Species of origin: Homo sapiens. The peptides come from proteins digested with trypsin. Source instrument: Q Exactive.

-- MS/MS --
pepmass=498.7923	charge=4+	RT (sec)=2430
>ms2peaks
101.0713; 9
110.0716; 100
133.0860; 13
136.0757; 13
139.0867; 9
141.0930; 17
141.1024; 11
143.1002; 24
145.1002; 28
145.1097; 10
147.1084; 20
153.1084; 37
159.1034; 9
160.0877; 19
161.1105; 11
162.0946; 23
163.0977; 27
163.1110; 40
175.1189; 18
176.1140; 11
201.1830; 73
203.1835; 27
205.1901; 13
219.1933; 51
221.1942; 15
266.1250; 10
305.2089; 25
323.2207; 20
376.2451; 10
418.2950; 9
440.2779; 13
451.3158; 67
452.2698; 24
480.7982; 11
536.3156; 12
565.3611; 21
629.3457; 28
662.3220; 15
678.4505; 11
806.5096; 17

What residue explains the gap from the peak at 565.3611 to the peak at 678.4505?
Gap of 113.0894 observed, consistent with residue mass 113.0841 for leucine or isoleucine (L/I).

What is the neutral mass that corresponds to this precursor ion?
Neutral mass = 4 × (m/z − 1.00728) = 1991.140 Da.

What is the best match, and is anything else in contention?
[iTRAQ8plex]-FLLQHQADVNAK[iTRAQ8plex] - near certain, 98%

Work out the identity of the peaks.
451.3158: y1 +K[iTRAQ8plex]; 565.3611: b2 +[iTRAQ8plex]-FL; 678.4505: b3 +L; 806.5096: b4 +Q; 536.3156: b6^2+ +HQ; 629.3457: b8^2+ +AD; 452.2698: y6-H2O^2+; 101.0713: immonium Q; 110.0716: immonium H

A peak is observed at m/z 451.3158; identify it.
m/z 451.3158 is identified as y1, representing the last residue (K), charge 1+.

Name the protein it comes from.
Ankyrin-1 (ANK1, P16157), residues 719 to 730.

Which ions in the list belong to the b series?
b2, b3, b4, b6 and b8.